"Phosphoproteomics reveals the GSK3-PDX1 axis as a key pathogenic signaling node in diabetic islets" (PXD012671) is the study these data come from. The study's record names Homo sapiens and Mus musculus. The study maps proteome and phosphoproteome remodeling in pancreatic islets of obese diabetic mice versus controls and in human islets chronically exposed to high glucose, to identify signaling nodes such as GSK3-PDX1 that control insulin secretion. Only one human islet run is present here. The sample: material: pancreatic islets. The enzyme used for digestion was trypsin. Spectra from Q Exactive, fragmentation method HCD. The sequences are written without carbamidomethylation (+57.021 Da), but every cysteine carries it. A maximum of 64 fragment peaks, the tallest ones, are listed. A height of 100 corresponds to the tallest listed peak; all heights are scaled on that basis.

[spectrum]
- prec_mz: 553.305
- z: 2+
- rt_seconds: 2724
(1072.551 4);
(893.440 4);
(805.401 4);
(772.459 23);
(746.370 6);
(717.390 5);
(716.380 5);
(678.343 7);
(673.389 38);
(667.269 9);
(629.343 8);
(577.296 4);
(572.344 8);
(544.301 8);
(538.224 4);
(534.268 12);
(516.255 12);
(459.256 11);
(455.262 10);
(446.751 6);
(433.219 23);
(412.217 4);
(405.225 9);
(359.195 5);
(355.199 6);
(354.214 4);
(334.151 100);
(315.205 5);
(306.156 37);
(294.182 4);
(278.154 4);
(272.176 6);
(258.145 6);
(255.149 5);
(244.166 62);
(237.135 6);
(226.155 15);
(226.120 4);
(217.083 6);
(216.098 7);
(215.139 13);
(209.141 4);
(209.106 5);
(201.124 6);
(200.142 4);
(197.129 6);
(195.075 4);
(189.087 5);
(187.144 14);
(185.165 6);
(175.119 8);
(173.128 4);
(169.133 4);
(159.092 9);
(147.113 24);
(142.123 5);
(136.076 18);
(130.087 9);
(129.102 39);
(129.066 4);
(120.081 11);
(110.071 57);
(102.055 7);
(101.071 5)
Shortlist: {"KIM[+15.9949]QVTNQK": 0.90}
Modifications: oxidation on M3
Elemental formula: C46H84N14O15S
Theoretical neutral mass: 1104.5961 Da
Backbone bonds with an ion: 3 of 8
Taxon: Homo sapiens
Measured neutral mass: 1104.595 Da
Residues whose order the peaks leave open: K1-M3, Q4-T6, N7-Q8
Ions assigned:
147.113,y1 +K
359.195,y6 2+
717.390,b6
129.102,y1-H2O
130.087,y1-NH3
258.145,y2-NH3
544.301,parent-H2O 2+
101.071,Q immonium